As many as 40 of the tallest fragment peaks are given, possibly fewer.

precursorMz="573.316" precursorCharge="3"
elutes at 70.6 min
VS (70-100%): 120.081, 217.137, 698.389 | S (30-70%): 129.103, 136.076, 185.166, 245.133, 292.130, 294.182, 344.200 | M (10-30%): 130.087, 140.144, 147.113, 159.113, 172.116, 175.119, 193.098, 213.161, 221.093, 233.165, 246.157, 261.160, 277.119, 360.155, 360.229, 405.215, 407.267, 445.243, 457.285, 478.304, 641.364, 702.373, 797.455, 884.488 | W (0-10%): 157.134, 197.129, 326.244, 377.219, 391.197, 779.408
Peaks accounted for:
147.113  y1 +K
294.182  y2 +F
407.267  y3 +I
478.304  y4 +A
641.364  y5 +Y
698.389  y6 +G
797.455  y7 +V
884.488  y8 +S
245.133  b2 +ML
344.200  b3 +V
457.285  b4 +L
129.103  y1-H2O
130.087  y1-NH3
217.137  a2
185.166  internal LV-CO
193.098  internal GY-CO
213.161  internal LV
221.093  internal GY
233.165  internal LF-CO
261.160  internal LF
277.119  internal FE
292.130  internal GYA
326.244  internal LVL
360.229  internal VLF
391.197  internal VGYA
405.215  internal GYAI
120.081  immonium F
136.076  immonium Y
Match: MLVLFETSVGYAIFK
ID confidence: 99%
PTMs: none
Bonds covered: 11 of 14
Taxon: Homo sapiens
Precursor neutral mass: 1716.926 Da
Order taken from the database: M1-L2, F5-T7

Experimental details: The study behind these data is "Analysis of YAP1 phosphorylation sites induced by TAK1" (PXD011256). The origin of the sample is Homo sapiens. Conditions of this sample: strain: HEK293T; material: cells; genotype: Flag-YAP with HA-TAK1 overexpression; extract: anti-Flag immunoprecipitate (YAP). Enzymatic digestion was performed using trypsin. MS2 spectra: HCD, acquired on LTQ Orbitrap Elite.